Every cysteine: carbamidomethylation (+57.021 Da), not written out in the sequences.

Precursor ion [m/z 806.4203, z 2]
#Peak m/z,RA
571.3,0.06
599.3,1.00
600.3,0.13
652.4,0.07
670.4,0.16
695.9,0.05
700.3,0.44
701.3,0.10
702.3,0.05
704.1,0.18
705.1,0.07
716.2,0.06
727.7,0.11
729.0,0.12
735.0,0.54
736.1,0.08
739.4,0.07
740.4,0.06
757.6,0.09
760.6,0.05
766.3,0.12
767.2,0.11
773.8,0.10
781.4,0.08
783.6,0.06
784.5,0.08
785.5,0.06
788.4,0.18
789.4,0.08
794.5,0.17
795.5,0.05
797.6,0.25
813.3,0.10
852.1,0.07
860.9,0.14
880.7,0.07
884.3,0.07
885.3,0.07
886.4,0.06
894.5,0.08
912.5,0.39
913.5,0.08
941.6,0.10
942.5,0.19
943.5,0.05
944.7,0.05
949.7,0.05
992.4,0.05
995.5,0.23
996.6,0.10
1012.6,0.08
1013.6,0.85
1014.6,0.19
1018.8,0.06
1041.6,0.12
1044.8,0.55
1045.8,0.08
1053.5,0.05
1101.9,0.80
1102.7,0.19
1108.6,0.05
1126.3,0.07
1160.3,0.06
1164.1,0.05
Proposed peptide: GDALTLVELTPAQHF (fairly confident)
PTMs: none | Intensity explained: 47% | Bond coverage: 5 of 14 | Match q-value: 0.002 | Precursor neutral mass: 1610.826 Da | Cleavage: one end was not made by the enzyme | Stretches of unproven order: G1-L6, P11-F15
Peak annotations:
* 599.3 = y5
* 700.3 = y6
* 813.3 = y7
* 942.5 = y8
* 1041.6 = y9
* 571.3 = b6
* 670.4 = b7
* 912.5 = b9
* 1013.6 = b10
* 652.4 = b7-H2O
* 781.4 = b8-H2O
* 894.5 = b9-H2O
* 995.5 = b10-H2O
* 797.6 = precursor-H2O 2+
* 600.3 = y5 M+1
* 701.3 = y6 M+1
* 913.5 = b9 M+1
* 943.5 = y8 M+1
* 996.6 = b10-H2O M+1
* 1014.6 = b10 M+1

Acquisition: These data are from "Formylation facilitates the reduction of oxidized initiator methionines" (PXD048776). The sample was taken from Escherichia coli. The sample: method: C18 nanoLC, Orbitrap Fusion Lumos, positive mode, DDA CID. Digestion protease: trypsin. Fragment ions were generated by CID. MS2 resolution: low (0.5 m/z tolerance).